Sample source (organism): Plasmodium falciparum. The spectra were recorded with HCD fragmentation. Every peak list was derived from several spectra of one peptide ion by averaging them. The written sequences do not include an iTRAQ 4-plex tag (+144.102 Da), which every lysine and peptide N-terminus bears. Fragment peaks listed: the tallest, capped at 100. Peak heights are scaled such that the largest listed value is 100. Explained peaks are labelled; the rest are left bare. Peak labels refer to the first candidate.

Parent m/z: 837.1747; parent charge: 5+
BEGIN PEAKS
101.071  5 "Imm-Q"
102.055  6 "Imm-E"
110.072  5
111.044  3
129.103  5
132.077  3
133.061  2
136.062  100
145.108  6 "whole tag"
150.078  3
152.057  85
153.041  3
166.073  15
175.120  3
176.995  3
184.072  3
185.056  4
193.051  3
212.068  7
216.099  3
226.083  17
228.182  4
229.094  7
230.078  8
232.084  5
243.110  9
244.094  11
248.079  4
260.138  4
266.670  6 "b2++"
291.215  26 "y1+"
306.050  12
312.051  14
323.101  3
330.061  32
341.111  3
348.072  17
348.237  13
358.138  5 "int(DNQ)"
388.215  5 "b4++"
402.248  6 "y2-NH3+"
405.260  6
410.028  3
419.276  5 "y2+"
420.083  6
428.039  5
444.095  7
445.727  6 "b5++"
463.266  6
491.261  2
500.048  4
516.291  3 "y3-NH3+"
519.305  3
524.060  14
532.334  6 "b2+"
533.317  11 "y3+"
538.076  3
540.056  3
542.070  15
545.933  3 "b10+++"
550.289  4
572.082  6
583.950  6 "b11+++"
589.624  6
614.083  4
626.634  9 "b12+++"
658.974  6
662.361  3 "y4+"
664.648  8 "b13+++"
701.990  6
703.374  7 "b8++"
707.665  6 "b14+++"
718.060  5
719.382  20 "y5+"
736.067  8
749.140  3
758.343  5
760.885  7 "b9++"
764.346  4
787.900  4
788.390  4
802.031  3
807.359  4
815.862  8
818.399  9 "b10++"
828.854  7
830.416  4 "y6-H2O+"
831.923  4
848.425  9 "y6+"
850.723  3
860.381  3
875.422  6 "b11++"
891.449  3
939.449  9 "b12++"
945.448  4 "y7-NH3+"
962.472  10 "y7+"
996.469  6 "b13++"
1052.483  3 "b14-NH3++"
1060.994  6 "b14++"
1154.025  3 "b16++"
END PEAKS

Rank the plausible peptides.
KDQDDQKDDDNQNEADNQNEADNQNEGENQK (99%)